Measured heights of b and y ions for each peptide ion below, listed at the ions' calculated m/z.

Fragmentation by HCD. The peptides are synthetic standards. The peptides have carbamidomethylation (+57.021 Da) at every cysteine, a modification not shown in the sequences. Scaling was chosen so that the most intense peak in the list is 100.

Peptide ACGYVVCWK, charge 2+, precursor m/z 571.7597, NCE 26
147.113;3% y1+,
232.075;40% b2+,
289.096;13% b3+,
333.192;7% y2+,
346.183;1% y5++,
427.715;1% y6++,
452.160;6% b4+,
493.223;19% y3+,
536.241;23% y8++,
551.228;5% b5+,
592.291;25% y4+,
650.297;2% b6+,
691.360;31% y5+,
810.327;1% b7+,
854.423;14% y6+,
911.444;100% y7+,
996.407;1% b8+,
1071.475;1% y8+

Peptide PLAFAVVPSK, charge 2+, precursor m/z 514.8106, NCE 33
147.113;49% y1+,
211.144;76% b2+,
234.145;11% y2+,
282.181;33% b3+,
331.198;100% y3+,
429.250;10% b4+,
430.266;21% y4+,
500.287;15% b5+,
529.334;11% y5+,
599.355;19% b6+,
600.372;19% y6+,
747.440;25% y7+,
818.477;54% y8+

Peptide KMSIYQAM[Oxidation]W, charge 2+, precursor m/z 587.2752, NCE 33
205.097;100% y1+,
260.143;19% b2+,
312.165;6% b5++,
347.175;11% b3+,
352.133;87% y2+,
376.194;39% b6++,
411.713;19% b7++,
423.170;22% y3+,
460.259;32% b4+,
485.230;1% b8++,
551.228;3% y4+,
623.322;24% b5+,
714.292;5% y5+,
751.381;31% b6+,
822.418;50% b7+,
969.453;16% b8+